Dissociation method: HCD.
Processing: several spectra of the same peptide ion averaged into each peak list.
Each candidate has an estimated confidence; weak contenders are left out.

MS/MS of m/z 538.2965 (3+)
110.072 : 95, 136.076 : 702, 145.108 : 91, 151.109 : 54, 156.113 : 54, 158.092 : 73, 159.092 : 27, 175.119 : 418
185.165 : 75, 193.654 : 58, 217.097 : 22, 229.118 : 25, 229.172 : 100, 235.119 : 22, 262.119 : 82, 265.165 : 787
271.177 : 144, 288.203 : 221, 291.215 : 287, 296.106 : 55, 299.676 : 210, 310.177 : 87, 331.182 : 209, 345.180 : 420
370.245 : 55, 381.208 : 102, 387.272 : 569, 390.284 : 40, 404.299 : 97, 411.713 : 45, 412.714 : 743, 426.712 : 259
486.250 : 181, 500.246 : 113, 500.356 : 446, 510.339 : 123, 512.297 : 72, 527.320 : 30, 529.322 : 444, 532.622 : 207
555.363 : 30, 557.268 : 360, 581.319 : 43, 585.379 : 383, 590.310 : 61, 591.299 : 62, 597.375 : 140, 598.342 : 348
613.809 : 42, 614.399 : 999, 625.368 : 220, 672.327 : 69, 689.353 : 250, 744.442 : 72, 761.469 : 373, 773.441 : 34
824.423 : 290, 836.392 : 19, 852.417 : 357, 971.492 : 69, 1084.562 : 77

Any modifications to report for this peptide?
Yep: an iTRAQ 4-plex tag on the N-terminus and carbamidomethylation on C4.

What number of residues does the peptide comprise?
Number of residues: 11.

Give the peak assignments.
136.076: immonium Y; 145.108: tag ion; 151.109: b1²⁺; 158.092: y1-NH3; 175.119: y1; 229.118: internal LD; 262.119: internal FN; 265.165: b3²⁺; 271.177: y2-NH3; 288.203: y2; 345.180: b4²⁺; 370.245: y3-NH3; 387.272: y3; 426.712: b5²⁺; 500.246: b6²⁺; 500.356: y4; 512.297: b3-NH3; 529.322: b3; 532.622: parent-NH3³⁺; 557.268: b7²⁺; 591.299: y9-H2O²⁺; 597.375: y5-NH3; 613.809: b8²⁺; 614.399: y5; 672.327: b4-NH3; 689.353: b4; 744.442: y6-NH3; 761.469: y6; 824.423: a5; 852.417: b5; 1084.562: y8

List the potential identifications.
[iTRAQ4plex]-RLDC[Carbamidomethyl]YFNIVLR
Conf.: 99%

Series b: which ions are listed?
b1, b3, b4, b5, b6, b7 and b8.

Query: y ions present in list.
y1, y2, y3, y4, y5, y6 and y8.

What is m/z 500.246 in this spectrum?
What appears at m/z 500.246 is b6²⁺, namely the first 6 residues (RLDCYF), charge 2+.